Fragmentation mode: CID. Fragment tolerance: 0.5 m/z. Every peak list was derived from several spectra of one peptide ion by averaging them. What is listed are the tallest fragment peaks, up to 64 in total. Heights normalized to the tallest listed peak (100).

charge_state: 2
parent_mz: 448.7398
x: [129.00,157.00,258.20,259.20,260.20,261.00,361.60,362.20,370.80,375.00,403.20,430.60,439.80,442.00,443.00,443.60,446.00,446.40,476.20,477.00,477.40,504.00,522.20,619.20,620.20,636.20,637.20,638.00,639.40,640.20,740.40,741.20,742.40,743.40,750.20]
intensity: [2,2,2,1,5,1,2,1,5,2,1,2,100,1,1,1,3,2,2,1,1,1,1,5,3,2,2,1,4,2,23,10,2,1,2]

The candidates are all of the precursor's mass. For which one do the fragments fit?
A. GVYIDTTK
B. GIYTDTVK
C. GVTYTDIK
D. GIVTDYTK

Answer: C

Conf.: 0.99
Assignments: y(2) at 260.20; y(4) at 476.20; y(5) at 639.40; y(6) at 740.40; y(6)++ at 370.80; b(2) at 157.00; b(6) at 637.20; b(6)-H2O at 619.20; prec-H2O++ at 439.80; b(6)-H2O iso1 at 620.20